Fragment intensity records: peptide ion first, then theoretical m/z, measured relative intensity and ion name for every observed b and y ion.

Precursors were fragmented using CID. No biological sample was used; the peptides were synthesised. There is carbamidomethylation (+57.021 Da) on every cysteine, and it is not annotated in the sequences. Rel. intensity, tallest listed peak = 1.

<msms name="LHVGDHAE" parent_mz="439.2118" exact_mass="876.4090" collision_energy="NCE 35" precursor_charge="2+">
<mz_array>148.060 219.098 251.150 330.167 350.219 356.156 365.685 382.670 407.240 471.183 522.267 528.205 627.273 659.326 730.363</mz_array>
<intensity_array>0.03 0.06 0.65 0.16 0.31 0.07 0.45 0.49 0.08 0.01 0.03 0.33 1.00 0.12 0.02</intensity_array>
<ion>"y(1)+" "y(2)+" "b(2)+" "b(6)++" "b(3)+" "y(3)+" "b(7)++" "y(7)++" "b(4)+" "y(4)+" "b(5)+" "y(5)+" "y(6)+" "b(6)+" "b(7)+"</ion>
</msms>

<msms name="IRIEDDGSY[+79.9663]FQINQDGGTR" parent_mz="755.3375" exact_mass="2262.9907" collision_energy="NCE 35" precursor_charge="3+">
<mz_array>253.122 256.663 270.192 276.167 317.151 333.188 371.690 374.173 383.277 390.210 400.201 430.715 443.717 494.744 505.237 512.319 565.232 568.278 627.346 633.295 638.766 689.793 702.795 733.309 742.373 747.338 759.337 761.820 799.394 816.359 819.333 860.422 876.847 880.388 886.427 937.901 941.368 966.412 988.481 994.923 997.910 1045.447 1075.961 1129.456 1135.549 1276.525 1404.583 1517.667</mz_array>
<intensity_array>0.01 0.01 0.02 0.08 0.01 0.04 0.02 0.07 0.02 0.16 0.03 0.08 0.01 0.11 0.25 0.05 0.13 0.16 0.09 0.35 0.09 0.16 1.00 0.12 0.10 0.89 0.02 0.02 0.07 0.23 0.04 0.38 0.01 0.30 0.16 0.27 0.02 0.07 0.14 0.07 0.02 0.11 0.03 0.27 0.05 0.11 0.10 0.05</intensity_array>
<ion>"y(5)++" "b(4)++" "b(2)+" "y(2)+" "y(6)++" "y(3)+" "b(6)++" "y(7)++" "b(3)+" "y(4)+" "b(7)++" "y(8)++" "b(8)++" "y(9)++" "y(5)+" "b(4)+" "b(9)++" "y(10)++" "b(5)+" "y(6)+" "b(10)++" "y(11)++" "b(11)++" "y(12)++" "b(6)+" "y(7)+" "b(12)++" "y(13)++" "b(7)+" "b(13)++" "y(14)++" "y(8)+" "y(15)++" "b(14)++" "b(8)+" "b(15)++" "y(16)++" "b(16)++" "y(9)+" "b(17)++" "y(17)++" "b(18)++" "y(18)++" "b(9)+" "y(10)+" "b(10)+" "b(11)+" "b(12)+"</ion>
</msms>

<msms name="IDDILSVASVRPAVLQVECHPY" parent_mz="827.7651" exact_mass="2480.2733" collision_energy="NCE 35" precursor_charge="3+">
<mz_array>279.134 344.145 457.229 523.242 570.313 576.224 585.330 608.295 657.345 669.375 705.266 718.909 734.872 756.414 775.451 784.406 804.334 839.480 863.441 889.015 912.975 914.483 932.393 953.536 956.491 1013.551 1033.551 1045.477 1069.575 1102.081 1127.089 1169.652 1184.602 1312.635</mz_array>
<intensity_array>0.02 0.10 0.10 0.01 0.07 0.06 0.10 0.01 0.10 0.02 0.07 0.03 0.37 0.08 0.03 0.25 0.06 0.02 1.00 0.05 0.33 0.13 0.04 0.02 0.81 0.61 0.01 0.03 0.05 0.03 0.16 0.05 0.05 0.12</intensity_array>
<ion>"y(2)+" "b(3)+" "b(4)+" "y(8)++" "b(5)+" "y(4)+" "b(11)++" "y(10)++" "b(6)+" "b(13)++" "y(5)+" "b(14)++" "y(12)++" "b(7)+" "b(15)++" "y(13)++" "y(6)+" "b(16)++" "y(15)++" "b(17)++" "y(16)++" "b(9)+" "y(7)+" "b(18)++" "y(17)++" "b(10)+" "b(19)++" "y(8)+" "y(19)++" "b(20)++" "y(20)++" "b(11)+" "y(21)++" "y(11)+"</ion>
</msms>

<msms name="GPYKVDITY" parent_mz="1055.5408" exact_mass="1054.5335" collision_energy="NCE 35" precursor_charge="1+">
<mz_array>318.145 446.240 545.308 610.308 660.335 738.403 773.419 874.467 901.467</mz_array>
<intensity_array>0.03 0.11 0.22 0.01 0.19 0.12 1.00 0.86 0.03</intensity_array>
<ion>"b(3)+" "b(4)+" "b(5)+" "y(5)+" "b(6)+" "y(6)+" "b(7)+" "b(8)+" "y(7)+"</ion>
</msms>

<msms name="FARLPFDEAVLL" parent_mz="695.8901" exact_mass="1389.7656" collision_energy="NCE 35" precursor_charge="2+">
<mz_array>245.186 366.713 424.227 488.298 524.267 573.801 622.356 630.343 659.361 732.419 847.446 903.482 976.489 1016.566 1047.526 1146.594 1259.678</mz_array>
<intensity_array>0.07 0.02 0.01 0.02 0.07 0.54 0.03 1.00 0.03 0.01 0.02 0.02 0.02 0.01 0.06 0.29 0.01</intensity_array>
<ion>"y(2)+" "b(6)++" "b(7)++" "b(4)+" "b(9)++" "b(10)++" "y(11)++" "b(11)++" "y(6)+" "b(6)+" "b(7)+" "y(8)+" "b(8)+" "y(9)+" "b(9)+" "b(10)+" "b(11)+"</ion>
</msms>

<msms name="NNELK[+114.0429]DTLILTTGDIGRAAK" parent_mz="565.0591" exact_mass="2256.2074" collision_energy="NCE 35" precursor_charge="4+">
<mz_array>229.093 244.145 263.152 308.200 357.182 358.136 368.212 394.225 405.907 414.696 443.601 444.749 445.288 465.220 471.220 477.284 495.272 502.310 515.626 521.762 551.814 578.304 596.339 608.356 615.394 634.034 634.846 657.016 664.898 677.048 680.695 685.370 704.375 713.358 715.062 715.422 730.421 735.894 764.404 772.936 787.442 828.385 894.005 929.432 1042.516</mz_array>
<intensity_array>0.04 0.01 0.01 0.02 0.03 0.06 0.02 0.08 0.06 0.02 0.05 0.10 0.05 0.06 0.08 0.04 0.49 0.02 0.04 0.25 1.00 0.10 0.06 0.56 0.02 0.10 0.11 0.02 0.16 0.07 0.03 0.08 0.02 0.04 0.04 0.10 0.01 0.02 0.02 0.06 0.01 0.02 0.01 0.02 0.03</intensity_array>
<ion>"b(2)+" "y(7)+++" "y(8)+++" "y(6)++" "b(5)++" "b(3)+" "y(11)+++" "y(8)++" "y(12)+++" "b(6)++" "y(13)+++" "y(9)++" "y(4)+" "b(7)++" "b(4)+" "y(14)+++" "y(10)++" "y(5)+" "y(15)+++" "b(8)++" "y(11)++" "b(9)++" "y(16)+++" "y(12)++" "y(6)+" "y(17)+++" "b(10)++" "b(17)+++" "y(13)++" "y(18)+++" "b(18)+++" "b(11)++" "b(19)+++" "b(5)+" "y(19)+++" "y(14)++" "y(7)+" "b(12)++" "b(13)++" "y(15)++" "y(8)+" "b(6)+" "y(16)++" "b(7)+" "b(8)+"</ion>
</msms>

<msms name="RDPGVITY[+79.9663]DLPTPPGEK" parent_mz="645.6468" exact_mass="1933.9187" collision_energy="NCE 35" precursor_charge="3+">
<mz_array>272.135 314.669 319.685 363.195 369.188 370.208 419.737 426.210 430.230 477.251 491.723 525.278 527.282 549.237 598.765 605.779 628.330 638.362 654.305 704.829 705.831 725.383 739.410 753.355 783.876 801.882 830.393 832.403 838.467 889.916 894.914 953.494 982.439 1097.466 1210.550</mz_array>
<intensity_array>0.01 0.02 0.01 0.24 0.01 0.02 0.02 0.01 0.03 0.01 0.02 0.08 0.28 0.18 0.04 1.00 0.32 0.11 0.03 0.29 0.08 0.70 0.02 0.02 0.01 0.02 0.03 0.05 0.04 0.01 0.06 0.03 0.01 0.13 0.19</intensity_array>
<ion>"b(2)+" "y(6)++" "b(6)++" "y(7)++" "b(3)+" "b(7)++" "y(8)++" "b(4)+" "y(4)+" "y(9)++" "b(8)++" "b(5)+" "y(5)+" "b(9)++" "y(10)++" "b(10)++" "y(6)+" "b(6)+" "b(11)++" "b(12)++" "y(12)++" "y(7)+" "b(7)+" "b(13)++" "y(14)++" "b(14)++" "b(15)++" "y(15)++" "y(8)+" "y(16)++" "b(16)++" "y(9)+" "b(8)+" "b(9)+" "b(10)+"</ion>
</msms>

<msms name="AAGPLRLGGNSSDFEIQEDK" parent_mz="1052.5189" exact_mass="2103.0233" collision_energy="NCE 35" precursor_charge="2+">
<mz_array>391.182 497.775 519.241 566.341 598.805 632.325 656.289 672.339 679.425 684.799 713.310 736.446 761.368 793.468 847.903 857.431 904.445 907.511 908.436 921.953 952.971 979.466 981.482 994.543 1017.000 1023.463 1081.575 1110.495 1196.602 1197.527 1311.570 1343.670 1368.591 1425.613 1472.713 1538.697 1585.797 1694.798 1713.855 1842.898 1957.925</mz_array>
<intensity_array>0.06 0.01 0.13 0.12 0.03 0.33 0.02 0.02 0.08 0.01 0.03 0.14 0.11 0.11 0.03 0.05 0.02 0.15 0.82 0.19 0.05 0.32 0.35 0.09 0.08 0.12 0.09 0.07 1.00 0.64 0.03 0.17 0.05 0.08 0.55 0.08 0.55 0.02 0.19 0.14 0.07</intensity_array>
<ion>"y(3)+" "b(11)++" "y(4)+" "b(6)+" "b(13)++" "y(5)+" "y(11)++" "b(14)++" "b(7)+" "y(12)++" "y(13)++" "b(8)+" "y(6)+" "b(9)+" "y(15)++" "b(17)++" "y(16)++" "b(10)+" "y(7)+" "b(18)++" "y(17)++" "b(19)++" "y(18)++" "b(11)+" "y(19)++" "y(8)+" "b(12)+" "y(9)+" "b(13)+" "y(10)+" "y(11)+" "b(14)+" "y(12)+" "y(13)+" "b(15)+" "y(14)+" "b(16)+" "y(15)+" "b(17)+" "b(18)+" "b(19)+"</ion>
</msms>